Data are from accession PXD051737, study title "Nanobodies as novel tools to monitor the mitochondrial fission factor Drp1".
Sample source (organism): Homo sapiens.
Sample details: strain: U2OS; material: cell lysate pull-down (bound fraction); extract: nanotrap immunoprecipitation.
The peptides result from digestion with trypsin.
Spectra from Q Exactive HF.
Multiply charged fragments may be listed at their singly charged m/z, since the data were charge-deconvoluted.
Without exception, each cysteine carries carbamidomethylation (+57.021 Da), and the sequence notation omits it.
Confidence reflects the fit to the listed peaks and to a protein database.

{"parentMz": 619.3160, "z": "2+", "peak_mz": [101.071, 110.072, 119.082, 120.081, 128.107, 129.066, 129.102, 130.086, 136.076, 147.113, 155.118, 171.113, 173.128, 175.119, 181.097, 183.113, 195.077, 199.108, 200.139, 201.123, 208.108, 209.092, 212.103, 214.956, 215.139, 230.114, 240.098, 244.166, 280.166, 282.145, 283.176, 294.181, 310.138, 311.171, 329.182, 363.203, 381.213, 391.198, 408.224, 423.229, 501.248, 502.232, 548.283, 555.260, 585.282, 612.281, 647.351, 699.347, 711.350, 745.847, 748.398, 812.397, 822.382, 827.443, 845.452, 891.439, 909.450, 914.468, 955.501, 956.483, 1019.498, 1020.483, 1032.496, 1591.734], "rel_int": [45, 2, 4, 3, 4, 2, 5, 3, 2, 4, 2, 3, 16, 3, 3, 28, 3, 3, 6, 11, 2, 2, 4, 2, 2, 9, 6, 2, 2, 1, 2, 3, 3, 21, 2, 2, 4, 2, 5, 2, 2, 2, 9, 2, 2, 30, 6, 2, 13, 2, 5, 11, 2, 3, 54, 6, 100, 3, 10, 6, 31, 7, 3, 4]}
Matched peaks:
ion	m/z
y1 +K	147.113
y2 +F	294.181
y3 +N	408.224
y4 +M(ox)	555.260
y5 +G	612.281
y6 +V	711.350
y7 +T	812.397
y8 +P	909.450
b2 +VT	201.123
b3 +Q	329.182
y1-H2O	129.102
y1-NH3	130.086
y3-NH3	391.198
y5-CH4SO	548.283
y6-CH4SO	647.351
y7-CH4SO	748.398
y8-CH4SO	845.452
y8-H2O	891.439
y9-H2O	1019.498
y9-NH3	1020.483
b2-H2O	183.113
b3-H2O	311.171
a2	173.128
int(PT-CO)	171.113
int(PT-H2O)	181.097
int(PT)	199.108
int(TQ-H2O)	212.103
int(TQ)	230.114
int(PTVGM(ox))	502.232
imm Q	101.071
imm F	120.081
Leading candidate: VTQPTVGM(ox)NFK (confidence 0.99)
PTMs: oxidation on M8
Mass error: +0.2 ppm
Bond coverage: 9 of 10
From protein: Small ribosomal subunit protein eS17 (RPS17, P08708)
Residues: 119-129
Organism: Homo sapiens
Order taken from the database: V1-T2